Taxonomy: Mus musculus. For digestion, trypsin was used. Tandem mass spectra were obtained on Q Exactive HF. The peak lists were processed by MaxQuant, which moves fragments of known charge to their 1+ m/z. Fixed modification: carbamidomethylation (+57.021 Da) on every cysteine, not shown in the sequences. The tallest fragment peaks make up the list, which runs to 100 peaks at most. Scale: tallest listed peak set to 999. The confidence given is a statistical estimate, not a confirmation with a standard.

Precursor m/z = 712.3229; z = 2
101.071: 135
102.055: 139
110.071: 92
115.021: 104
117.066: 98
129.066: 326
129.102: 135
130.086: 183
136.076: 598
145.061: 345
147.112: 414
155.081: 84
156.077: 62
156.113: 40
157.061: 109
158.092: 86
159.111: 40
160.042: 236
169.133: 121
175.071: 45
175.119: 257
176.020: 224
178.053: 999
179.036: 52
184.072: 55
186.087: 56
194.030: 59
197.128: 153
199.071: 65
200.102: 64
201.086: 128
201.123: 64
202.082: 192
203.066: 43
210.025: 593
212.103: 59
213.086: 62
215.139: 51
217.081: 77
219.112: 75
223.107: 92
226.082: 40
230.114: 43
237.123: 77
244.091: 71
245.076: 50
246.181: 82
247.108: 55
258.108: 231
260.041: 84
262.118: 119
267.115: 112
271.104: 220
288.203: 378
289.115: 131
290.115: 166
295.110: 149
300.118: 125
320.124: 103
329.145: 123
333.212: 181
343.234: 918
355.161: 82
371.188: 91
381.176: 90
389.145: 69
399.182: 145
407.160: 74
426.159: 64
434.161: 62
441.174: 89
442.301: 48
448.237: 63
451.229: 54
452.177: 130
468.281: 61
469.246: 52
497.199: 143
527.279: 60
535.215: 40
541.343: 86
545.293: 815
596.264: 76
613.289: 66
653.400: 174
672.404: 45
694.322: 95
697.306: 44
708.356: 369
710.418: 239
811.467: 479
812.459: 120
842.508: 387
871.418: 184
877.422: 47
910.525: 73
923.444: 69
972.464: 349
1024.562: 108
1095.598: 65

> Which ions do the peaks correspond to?
117.066: a2
129.102: y1-H2O
130.086: y1-NH3
136.076: immonium Y
145.061: b2
147.112: y1
184.072: b3-H2O
202.082: b3
246.181: y2
271.104: b4-H2O
289.115: b4
300.118: internal PDS
333.212: y3
434.161: b5-H2O
448.237: y4
452.177: b5
527.279: y5-H2O
535.215: b6-H2O
545.293: y5
708.356: y6
871.418: y7
972.464: y8

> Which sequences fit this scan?
SGGSYTYYPDSVK, 99%

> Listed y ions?
y1, y2, y3, y4, y5, y6, y7 and y8.

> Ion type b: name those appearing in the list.
b2, b3, b4 and b5.

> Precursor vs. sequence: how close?
Computed m/z 712.3224, giving +0.6 ppm error.

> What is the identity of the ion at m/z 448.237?
What appears at m/z 448.237 is y4, namely the last 4 residues (DSVK), charge 1+.